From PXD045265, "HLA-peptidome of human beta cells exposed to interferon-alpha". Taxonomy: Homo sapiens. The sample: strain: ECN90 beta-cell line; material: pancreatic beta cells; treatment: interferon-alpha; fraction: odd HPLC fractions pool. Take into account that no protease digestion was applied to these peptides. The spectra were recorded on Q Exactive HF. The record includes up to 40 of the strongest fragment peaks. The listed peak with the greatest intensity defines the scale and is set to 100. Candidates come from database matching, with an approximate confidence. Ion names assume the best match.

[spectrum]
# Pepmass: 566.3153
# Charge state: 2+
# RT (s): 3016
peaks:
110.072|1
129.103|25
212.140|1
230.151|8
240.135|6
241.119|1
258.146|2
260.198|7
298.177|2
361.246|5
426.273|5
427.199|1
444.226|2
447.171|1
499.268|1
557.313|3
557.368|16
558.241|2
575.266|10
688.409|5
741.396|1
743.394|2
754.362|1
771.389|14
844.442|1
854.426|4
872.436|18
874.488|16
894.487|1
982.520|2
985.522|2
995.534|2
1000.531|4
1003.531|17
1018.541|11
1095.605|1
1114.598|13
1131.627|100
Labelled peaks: 260.198 = y2, 361.246 = y3, 557.368 = y5, 688.409 = y6, 874.488 = y7, 1003.531 = y8, 258.146 = b2, 444.226 = b3, 575.266 = b4, 771.389 = b6, 872.436 = b7, 1000.531 = b8, 985.522 = y8-H2O, 240.135 = b2-H2O, 241.119 = b2-NH3, 427.199 = b3-NH3, 558.241 = b4-NH3, 754.362 = b6-NH3, 854.426 = b7-H2O, 982.520 = b8-H2O, 230.151 = a2, 743.394 = a6, 844.442 = a7, 557.313 = p-H2O++, 1131.627 = p, 298.177 = int(PVT), 426.273 = int(PVTK), 447.171 = int(EWM)
Peptide: KEWMPVTKL, confident
Molecular formula: C53H86N12O13S
Precursor error: +0.2 ppm
Explained intensity: 82%
Species: Homo sapiens
Observed mass: 1130.616 Da
Residues the ladder does not order: P5-V6